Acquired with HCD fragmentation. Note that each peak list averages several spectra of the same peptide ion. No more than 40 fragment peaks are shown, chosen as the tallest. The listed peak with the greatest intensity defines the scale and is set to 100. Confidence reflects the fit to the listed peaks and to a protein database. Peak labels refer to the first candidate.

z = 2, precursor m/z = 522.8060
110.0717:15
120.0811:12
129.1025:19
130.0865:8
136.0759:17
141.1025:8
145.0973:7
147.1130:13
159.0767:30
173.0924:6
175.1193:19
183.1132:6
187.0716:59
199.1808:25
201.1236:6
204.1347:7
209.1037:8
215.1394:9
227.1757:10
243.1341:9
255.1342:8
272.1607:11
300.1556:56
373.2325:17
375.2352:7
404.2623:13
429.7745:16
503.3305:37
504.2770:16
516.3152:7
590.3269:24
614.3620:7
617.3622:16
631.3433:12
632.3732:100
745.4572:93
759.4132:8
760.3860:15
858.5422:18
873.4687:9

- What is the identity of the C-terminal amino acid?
  Lysine, i.e. K.

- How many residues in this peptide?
  9 amino acid residues.

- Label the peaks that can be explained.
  [(147.1130, "y_1"), (404.2623, "y_3"), (503.3305, "y_4"), (632.3732, "y_5"), (745.4572, "y_6"), (373.2325, "y_6^2"), (858.5422, "y_7"), (429.7745, "y_7^2"), (187.0716, "b_2"), (300.1556, "b_3"), (129.1025, "y_1-H2O"), (130.0865, "y_1-NH3"), (614.3620, "y_5-H2O"), (159.0767, "a_2"), (272.1607, "a_3"), (183.1132, "int. VT-H2O"), (199.1808, "int. LL-CO"), (201.1236, "int. VT"), (215.1394, "int. LE-CO"), (227.1757, "int. LL"), (243.1341, "int. LE")]

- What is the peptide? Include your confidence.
  DALLEVTRK (99%)

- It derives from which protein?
  Arabinose 5-phosphate isomerase KdsD (kdsD, P45395), residues 227 to 235.